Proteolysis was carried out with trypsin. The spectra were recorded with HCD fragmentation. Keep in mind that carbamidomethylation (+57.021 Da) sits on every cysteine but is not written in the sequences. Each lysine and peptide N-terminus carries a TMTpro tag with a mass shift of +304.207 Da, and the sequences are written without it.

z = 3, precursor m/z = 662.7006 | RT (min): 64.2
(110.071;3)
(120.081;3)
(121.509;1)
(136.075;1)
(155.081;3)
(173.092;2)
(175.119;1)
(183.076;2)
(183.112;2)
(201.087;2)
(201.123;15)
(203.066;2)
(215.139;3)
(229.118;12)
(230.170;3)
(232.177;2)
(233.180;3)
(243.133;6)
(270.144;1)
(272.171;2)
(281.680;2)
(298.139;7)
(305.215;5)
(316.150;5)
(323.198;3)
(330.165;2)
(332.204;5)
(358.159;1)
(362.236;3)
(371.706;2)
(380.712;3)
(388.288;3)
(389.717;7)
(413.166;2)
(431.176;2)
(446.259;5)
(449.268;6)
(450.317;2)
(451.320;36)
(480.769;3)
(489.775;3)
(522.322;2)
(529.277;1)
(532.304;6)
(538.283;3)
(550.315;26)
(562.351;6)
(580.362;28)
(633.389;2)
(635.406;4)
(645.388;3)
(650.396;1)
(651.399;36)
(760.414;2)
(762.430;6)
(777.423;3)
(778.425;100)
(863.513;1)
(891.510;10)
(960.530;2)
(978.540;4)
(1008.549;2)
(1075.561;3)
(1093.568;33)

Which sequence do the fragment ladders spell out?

Charge 3+ and m/z 662.7006 put the neutral mass of the precursor at 1985.080 Da.

y series, reading in from the C-terminus, initial value water plus a proton (19.018):
y1 451.320: +432.302 = K(+304.21)
y2 580.362: +129.042 = E
y3 651.399: +71.037 = A
y(n) 1008.549: +357.150 = a gap, not read here
From the last y ion to the whole peptide (MH+): 977.54 = a gap, not read here

b ladder, starting at 1.007 for a proton, read from the N-terminus:
b1 362.236: +361.229 = G with the terminal +304.21
b2 449.268: +87.032 = S
b3 550.315: +101.047 = T
b5 778.425: +228.110 = possibly D + L/I, or E + V, or M + P (order not shown)
b6 891.510: +113.085 = L/I
b7 978.540: +87.030 = S
b8 1093.568: +115.028 = D

b 1093.568 plus y 651.399 differs from the neutral mass plus two protons by 242.13 = possibly E + L/I (order not shown)

From these steps alone: GST<228.110>LSD<242.13>AEK. I and L are not distinguished.

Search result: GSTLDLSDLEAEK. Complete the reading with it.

LD weighs 228.111, for the gap of 228.110.
LE weighs 242.127, for the gap of 242.13.
Whole peptide: calculated 1985.081 Da, measured 1985.080.

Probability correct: 99%
Peak annotations: 451.320: y1; 580.362: y2; 651.399: y3; 1008.549: y6; 362.236: b1; 449.268: b2; 550.315: b3; 778.425: b5; 891.510: b6; 978.540: b7; 1093.568: b8; 562.351: y2-H2O; 281.680: y2-H2O^2; 633.389: y3-H2O; 762.430: y4-H2O; 532.304: b3-H2O; 645.388: b4-H2O; 760.414: b5-H2O; 960.530: b7-H2O; 1075.561: b8-H2O; 522.322: a3; 863.513: a6; 173.092: internal-EA-CO; 183.076: internal-EA-H2O; 183.112: internal-LS-H2O; 201.087: internal-EA; 201.123: internal-LS; 203.066: internal-SD; 215.139: internal-TL; 229.118: internal-LD; 243.133: internal-LE; 298.139: internal-DLS-H2O; 316.150: internal-DLS; 330.165: internal-TLD; 358.159: internal-DLE; 431.176: internal-DLSD; 305.215: tag ion